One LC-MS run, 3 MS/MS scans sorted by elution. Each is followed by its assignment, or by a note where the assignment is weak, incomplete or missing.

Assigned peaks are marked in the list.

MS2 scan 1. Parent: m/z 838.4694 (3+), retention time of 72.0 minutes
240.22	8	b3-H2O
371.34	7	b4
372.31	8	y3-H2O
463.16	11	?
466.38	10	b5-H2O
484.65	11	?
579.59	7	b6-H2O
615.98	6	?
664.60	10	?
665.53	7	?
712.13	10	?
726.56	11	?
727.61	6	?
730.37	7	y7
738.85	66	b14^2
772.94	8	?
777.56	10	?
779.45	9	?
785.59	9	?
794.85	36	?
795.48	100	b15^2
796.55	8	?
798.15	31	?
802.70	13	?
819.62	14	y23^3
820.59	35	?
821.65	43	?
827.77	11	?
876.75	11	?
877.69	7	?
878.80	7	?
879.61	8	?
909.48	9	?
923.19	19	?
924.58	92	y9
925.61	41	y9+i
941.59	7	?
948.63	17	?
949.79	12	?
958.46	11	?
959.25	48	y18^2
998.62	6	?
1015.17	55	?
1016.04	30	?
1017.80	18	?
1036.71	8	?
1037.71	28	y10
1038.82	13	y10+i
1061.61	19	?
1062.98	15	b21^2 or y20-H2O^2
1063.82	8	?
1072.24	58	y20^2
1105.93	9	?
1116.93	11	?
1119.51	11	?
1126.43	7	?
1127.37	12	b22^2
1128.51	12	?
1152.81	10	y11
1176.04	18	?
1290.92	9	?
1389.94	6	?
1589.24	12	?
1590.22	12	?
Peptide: GTVIIIAN(deam)HGDRIDIPPGAVLENK
Reliability: outside chance
Next best: GTVIIIANHGDRIDIPPGAVLENK with an M+1 precursor (outside chance); GTVIIIANHGDR(cit)IDIPPGAVLENK (outside chance); GTVIIIANHGDRIDIPPGAVLEN(deam)K (outside chance)

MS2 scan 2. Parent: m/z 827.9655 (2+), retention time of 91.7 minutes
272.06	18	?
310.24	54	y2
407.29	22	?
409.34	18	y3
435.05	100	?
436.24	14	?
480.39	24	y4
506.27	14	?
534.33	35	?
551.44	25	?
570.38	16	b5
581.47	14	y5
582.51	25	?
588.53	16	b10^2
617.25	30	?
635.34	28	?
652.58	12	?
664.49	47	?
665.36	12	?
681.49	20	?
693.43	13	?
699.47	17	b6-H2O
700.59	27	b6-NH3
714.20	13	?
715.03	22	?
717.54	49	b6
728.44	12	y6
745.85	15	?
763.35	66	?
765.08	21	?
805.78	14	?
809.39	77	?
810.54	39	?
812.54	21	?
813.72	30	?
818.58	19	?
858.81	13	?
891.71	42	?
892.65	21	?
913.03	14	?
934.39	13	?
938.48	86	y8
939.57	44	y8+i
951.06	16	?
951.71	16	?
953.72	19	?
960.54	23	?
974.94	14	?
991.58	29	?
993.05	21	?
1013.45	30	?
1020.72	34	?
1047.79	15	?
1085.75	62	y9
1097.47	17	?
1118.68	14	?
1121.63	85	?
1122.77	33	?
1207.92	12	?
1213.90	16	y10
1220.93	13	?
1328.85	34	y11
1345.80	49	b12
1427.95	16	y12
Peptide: (cam)-GLVDKFPLFTAVYK
Reliability: uncertain
Next best: n/a

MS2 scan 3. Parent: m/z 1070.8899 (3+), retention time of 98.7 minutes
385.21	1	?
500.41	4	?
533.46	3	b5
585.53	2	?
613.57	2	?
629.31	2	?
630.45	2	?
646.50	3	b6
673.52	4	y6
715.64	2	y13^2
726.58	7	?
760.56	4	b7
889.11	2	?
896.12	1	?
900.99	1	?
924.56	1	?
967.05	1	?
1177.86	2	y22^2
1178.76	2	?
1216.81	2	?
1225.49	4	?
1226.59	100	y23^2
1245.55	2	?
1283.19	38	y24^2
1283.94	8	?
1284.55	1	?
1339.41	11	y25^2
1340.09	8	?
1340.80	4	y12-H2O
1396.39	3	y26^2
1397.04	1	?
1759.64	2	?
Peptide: NFSAIINPPQ(deam)AC(cam)ILAIGASEDKLIPADNEK
Reliability: outside chance
Next best: NFSAIINPPQAC(cam)ILAIGASEDKLIPADN(deam)EK (outside chance); NFSAIINPPQAC(cam)ILAIGASEDKLIPADNEK with an M+1 precursor (outside chance)

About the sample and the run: In terms of species, the sample is from Mus musculus. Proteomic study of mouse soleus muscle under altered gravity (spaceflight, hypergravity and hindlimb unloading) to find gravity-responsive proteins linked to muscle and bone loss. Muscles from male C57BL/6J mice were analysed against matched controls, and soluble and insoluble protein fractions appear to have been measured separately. Enzyme used for proteolysis: trypsin. MS instrument: LTQ Orbitrap Elite | fragmentation: CID. MS2 resolution: low (0.5 m/z tolerance).